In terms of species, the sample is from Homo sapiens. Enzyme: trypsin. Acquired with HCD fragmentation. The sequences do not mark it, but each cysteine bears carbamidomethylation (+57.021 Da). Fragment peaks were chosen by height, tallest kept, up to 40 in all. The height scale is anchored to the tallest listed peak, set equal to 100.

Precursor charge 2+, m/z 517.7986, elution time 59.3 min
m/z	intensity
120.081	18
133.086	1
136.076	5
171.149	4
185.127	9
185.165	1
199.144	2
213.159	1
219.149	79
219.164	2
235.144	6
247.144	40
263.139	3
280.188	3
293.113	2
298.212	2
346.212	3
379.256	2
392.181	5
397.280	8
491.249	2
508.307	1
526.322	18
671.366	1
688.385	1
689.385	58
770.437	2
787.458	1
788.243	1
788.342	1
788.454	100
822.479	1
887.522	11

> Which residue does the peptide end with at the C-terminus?
R, that is, arginine.

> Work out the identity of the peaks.
- 185.127: y1
- 298.212: y2
- 397.280: y3
- 526.322: y4
- 689.385: y5
- 788.454: y6
- 887.522: y7
- 247.144: b2
- 346.212: b3
- 508.307: y4-H2O
- 770.437: y6-H2O
- 219.149: a2
- 171.149: int. VV-CO
- 185.165: int. VL-CO
- 199.144: int. VV
- 213.159: int. VL
- 235.144: int. VY-CO
- 263.139: int. VY
- 293.113: int. YE
- 392.181: int. VYE
- 491.249: int. VVYE
- 120.081: imm(F)
- 136.076: imm(Y)

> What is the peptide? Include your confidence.
FVVYEVLR[Label:13C(6)15N(4)] [99%]

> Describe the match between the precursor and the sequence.
The expected m/z is 517.7991, making the error -0.9 ppm.

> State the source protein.
UDP-N-acetylhexosamine pyrophosphorylase (UAP1, Q16222), residues 392 to 399.